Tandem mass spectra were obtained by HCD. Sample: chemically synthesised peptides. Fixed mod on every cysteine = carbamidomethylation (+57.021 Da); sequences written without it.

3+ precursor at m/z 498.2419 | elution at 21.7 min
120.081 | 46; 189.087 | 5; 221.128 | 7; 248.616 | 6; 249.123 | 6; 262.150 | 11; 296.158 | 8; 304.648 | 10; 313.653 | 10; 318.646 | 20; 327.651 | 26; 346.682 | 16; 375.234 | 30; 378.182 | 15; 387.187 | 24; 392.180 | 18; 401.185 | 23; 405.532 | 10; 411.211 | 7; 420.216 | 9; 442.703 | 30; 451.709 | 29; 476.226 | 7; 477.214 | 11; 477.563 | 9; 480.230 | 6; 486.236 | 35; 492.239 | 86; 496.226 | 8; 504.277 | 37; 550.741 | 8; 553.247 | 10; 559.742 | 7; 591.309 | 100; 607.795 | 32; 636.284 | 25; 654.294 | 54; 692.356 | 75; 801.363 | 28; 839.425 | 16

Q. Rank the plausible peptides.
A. RHSDGTFTSELSR
Match confidence: 99%
Close rivals: none

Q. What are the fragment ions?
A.
* 120.08 = immonium F
* 189.09 = internal TS
* 221.13 = internal TF-CO
* 248.62 = b4++
* 249.12 = internal TF
* 262.15 = y2+
* 296.16 = y5++
* 318.65 = b6-H2O++
* 327.65 = b6++
* 346.68 = y6++
* 375.23 = y3+
* 392.18 = b7-H2O++
* 401.19 = b7++
* 411.21 = y7-H2O++
* 420.22 = y7++
* 442.70 = b8-H2O++
* 451.71 = b8++
* 492.24 = precursor-H2O+++
* 496.23 = b4+
* 504.28 = y4+
* 550.74 = b10-H2O++
* 553.25 = b5+
* 559.74 = b10++
* 591.31 = y5+
* 636.28 = b6-H2O+
* 654.29 = b6+
* 692.36 = y6+
* 801.36 = b7+
* 839.43 = y7+